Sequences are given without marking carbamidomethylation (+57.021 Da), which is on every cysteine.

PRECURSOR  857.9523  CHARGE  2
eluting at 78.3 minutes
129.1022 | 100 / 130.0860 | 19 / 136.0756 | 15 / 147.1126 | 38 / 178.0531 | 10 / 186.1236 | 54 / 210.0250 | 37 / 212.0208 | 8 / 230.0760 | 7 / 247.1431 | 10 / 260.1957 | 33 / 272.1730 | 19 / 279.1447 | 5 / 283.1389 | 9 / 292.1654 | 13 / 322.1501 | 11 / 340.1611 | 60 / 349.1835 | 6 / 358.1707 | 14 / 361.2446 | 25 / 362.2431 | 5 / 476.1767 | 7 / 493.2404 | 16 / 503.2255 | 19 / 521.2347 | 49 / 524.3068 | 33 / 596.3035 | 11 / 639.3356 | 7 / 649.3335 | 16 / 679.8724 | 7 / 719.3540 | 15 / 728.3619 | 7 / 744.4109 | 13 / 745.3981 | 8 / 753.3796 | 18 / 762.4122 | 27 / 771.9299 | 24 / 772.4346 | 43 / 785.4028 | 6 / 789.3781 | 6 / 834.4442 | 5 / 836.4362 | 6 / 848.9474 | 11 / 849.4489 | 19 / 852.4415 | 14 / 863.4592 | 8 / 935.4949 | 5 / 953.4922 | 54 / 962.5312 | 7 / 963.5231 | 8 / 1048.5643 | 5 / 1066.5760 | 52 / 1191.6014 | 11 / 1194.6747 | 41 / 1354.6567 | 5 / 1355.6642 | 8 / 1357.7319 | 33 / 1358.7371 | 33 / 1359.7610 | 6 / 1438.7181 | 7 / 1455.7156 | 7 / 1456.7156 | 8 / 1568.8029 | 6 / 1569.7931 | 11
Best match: GDGKYKITVNDYTIK
Chance of being right: 99%
Elemental formula: C77H123N19O25
Theoretical neutral mass: 1713.8938 Da
Precursor mass error: -2.2 ppm
Explained intensity: 86%
Bonds covered: 13 of 14
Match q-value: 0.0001
Observed mass: 1713.890 Da
Peak labels: {"y1-H2O": 129.1022, "y1-NH3": 130.0860, "Imm-Y": 136.0756, "y1": 147.1126, "internal GK": 186.1236, "b3": 230.0760, "y2": 260.1957, "internal KY": 292.1654, "b4-H2O": 340.1611, "internal GKY": 349.1835, "b4": 358.1707, "y3": 361.2446, "a5": 493.2404, "b5-H2O": 503.2255, "b5": 521.2347, "y4": 524.3068, "b11^2+": 596.3035, "y5": 639.3356, "b6": 649.3335, "b13-H2O^2+": 719.3540, "b13^2+": 728.3619, "b7-H2O": 744.4109, "b7-NH3": 745.3981, "y6": 753.3796, "b7": 762.4122, "y13^2+": 771.9299, "y13^2+ isotope": 772.4346, "y7-H2O": 834.4442, "precursor-H2O^2+": 848.9474, "precursor-NH3^2+": 849.4489, "y7": 852.4415, "b8": 863.4592, "y8-H2O": 935.4949, "y8": 953.4922, "b9": 962.5312, "y9-H2O": 1048.5643, "y9": 1066.5760, "b11": 1191.6014, "y10": 1194.6747, "b12": 1354.6567, "b12 isotope": 1355.6642, "y11": 1357.7319, "y11 isotope": 1358.7371, "b13": 1455.7156, "b13 isotope": 1456.7156, "b14": 1568.8029, "b14 isotope": 1569.7931}

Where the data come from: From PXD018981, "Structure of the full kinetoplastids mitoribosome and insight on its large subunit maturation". Species listed for the study: Leishmania tarentolae and Trypanosoma cruzi cruzi. The peptides result from digestion with trypsin. Acquisition was done on Q Exactive.